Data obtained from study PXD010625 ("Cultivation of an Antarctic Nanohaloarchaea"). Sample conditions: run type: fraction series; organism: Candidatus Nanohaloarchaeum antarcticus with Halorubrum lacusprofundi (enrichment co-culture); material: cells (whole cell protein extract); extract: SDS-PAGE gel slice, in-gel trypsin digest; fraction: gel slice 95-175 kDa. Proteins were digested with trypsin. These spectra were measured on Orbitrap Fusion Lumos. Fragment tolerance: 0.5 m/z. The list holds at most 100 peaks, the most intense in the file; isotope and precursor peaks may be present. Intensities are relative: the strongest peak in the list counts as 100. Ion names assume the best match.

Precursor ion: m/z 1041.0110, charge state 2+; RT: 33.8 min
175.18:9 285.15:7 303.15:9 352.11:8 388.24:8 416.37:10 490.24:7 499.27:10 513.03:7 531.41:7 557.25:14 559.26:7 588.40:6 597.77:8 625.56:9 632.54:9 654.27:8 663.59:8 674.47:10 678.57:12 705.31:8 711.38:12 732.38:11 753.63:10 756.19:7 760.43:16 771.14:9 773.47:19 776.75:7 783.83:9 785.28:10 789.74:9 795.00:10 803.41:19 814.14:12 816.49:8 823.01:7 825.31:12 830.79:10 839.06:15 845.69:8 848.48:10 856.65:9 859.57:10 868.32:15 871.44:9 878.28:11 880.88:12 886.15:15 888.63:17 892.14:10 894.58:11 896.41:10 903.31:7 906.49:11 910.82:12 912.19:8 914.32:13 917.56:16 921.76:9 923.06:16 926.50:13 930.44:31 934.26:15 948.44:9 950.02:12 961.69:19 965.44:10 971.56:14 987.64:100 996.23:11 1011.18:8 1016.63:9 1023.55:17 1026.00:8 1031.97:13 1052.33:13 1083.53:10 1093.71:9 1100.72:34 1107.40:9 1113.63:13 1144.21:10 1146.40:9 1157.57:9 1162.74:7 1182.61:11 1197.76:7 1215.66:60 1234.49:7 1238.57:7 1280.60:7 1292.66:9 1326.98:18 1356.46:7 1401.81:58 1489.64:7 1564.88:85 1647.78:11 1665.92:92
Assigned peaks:
y1 +R: 175.18
y5: 632.54
y6 +Q: 760.43
y8 +GL: 930.44
y9 +G: 987.64
y10 +I: 1100.72
y11 +D: 1215.66
y12 +E[+57.0215]: 1401.81
y13 +Y: 1564.88
y14 +T: 1665.92
y11-H2O: 1197.76
b4-H2O: 285.15
b6-H2O: 499.27
b8-H2O: 848.48
a5: 388.24
b4 or y2: 303.15
y3 or b5: 416.37
precursor-H2O++: 1031.97
Possible identities:
  TGSGITYE[+57.0215]DIGGLQSEIQR [90%]
Molecular formula: C87H141N25O34 | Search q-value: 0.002 | Neutral mass: 2080.007 Da | Stretches of unproven order: T1-I5, G12-L13, S15-Q18